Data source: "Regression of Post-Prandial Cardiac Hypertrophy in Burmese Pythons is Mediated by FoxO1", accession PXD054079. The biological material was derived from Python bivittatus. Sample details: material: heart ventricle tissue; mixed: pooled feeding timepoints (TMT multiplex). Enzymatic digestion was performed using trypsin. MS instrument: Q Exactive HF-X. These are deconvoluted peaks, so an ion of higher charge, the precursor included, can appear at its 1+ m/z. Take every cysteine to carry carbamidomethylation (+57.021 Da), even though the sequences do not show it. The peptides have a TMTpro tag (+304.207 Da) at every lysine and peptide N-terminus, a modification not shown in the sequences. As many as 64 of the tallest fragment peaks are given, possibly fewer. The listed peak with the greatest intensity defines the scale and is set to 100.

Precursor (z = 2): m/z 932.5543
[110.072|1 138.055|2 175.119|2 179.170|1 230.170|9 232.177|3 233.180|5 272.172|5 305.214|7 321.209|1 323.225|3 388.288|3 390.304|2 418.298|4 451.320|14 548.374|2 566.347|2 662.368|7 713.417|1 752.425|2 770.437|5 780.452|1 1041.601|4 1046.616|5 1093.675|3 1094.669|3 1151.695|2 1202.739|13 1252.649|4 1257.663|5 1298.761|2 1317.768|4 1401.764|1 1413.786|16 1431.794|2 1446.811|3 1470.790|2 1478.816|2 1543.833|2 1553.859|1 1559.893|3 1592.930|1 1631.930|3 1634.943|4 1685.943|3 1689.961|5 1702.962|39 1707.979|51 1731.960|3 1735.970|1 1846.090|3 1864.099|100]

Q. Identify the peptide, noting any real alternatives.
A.
- LEDKGFDK, secure, 99%

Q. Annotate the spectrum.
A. 451.320 (y1), 566.347 (y2), 713.417 (y3), 770.437 (y4), 1202.739 (y5), 1317.768 (y6), 1446.811 (y7), 418.298 (b1), 662.368 (b3), 1094.669 (b4), 1151.695 (b5), 1298.761 (b6), 1413.786 (b7), 752.425 (y4-H2O), 390.304 (a1), 1864.099 (parent), 305.214 (whole tag)

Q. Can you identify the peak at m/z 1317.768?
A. The ion at m/z 1317.768 is y6, corresponding to the last 6 residues (DKGFDK), charge 1+.

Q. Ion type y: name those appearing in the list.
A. y1, y2, y3, y4, y5, y6 and y7.